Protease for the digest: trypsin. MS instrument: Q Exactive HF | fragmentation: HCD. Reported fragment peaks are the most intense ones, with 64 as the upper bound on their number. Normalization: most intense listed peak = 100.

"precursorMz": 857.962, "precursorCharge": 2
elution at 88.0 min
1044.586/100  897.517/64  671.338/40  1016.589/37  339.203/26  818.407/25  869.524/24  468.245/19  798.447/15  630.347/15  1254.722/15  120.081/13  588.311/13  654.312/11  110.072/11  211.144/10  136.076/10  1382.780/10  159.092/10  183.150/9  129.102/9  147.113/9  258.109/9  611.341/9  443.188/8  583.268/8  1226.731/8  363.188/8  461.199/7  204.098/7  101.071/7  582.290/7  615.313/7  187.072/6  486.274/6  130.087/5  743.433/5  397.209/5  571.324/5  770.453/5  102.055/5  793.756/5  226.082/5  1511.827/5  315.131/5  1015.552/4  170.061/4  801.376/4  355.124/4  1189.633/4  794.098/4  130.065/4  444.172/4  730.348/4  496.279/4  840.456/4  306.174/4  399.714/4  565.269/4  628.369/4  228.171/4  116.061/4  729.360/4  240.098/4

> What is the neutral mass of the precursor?
1713.909 Da, which is the difference m/z − 1.00728 multiplied by 2.

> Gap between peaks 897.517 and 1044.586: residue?
Delta = 147.069; match: phenylalanine (F) (residue mass 147.068).

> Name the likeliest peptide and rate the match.
* VSSRGTPLVFPLQENA	secure, 99%

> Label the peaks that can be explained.
101.071 (imm(Q)), 102.055 (imm(E)), 120.081 (imm(F)), 183.150 (internal-PL-28), 187.072 (y2-17), 204.098 (y2), 211.144 (internal-PL), 240.098 (internal-QE-18), 258.109 (internal-QE), 315.131 (y3-18), 339.203 (internal-PLQ), 443.188 (y4-18), 444.172 (y4-17), 461.199 (y4), 468.245 (internal-PLQE), 486.274 (internal-FPLQ), 571.324 (b11(2+)), 582.290 (internal-PLQEN), 588.311 (b6), 654.312 (y6-17), 671.338 (y6), 770.453 (a8), 798.447 (b8), 801.376 (y7-17), 818.407 (y7), 869.524 (a9), 897.517 (b9), 1016.589 (a10), 1044.586 (b10), 1226.731 (a12), 1254.722 (b12), 1382.780 (b13), 1511.827 (b14)

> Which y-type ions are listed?
y2, y4, y6 and y7.

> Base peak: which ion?
m/z 1044.586, ion b10, the first 10 residues (VSSRGTPLVF), charge 1+.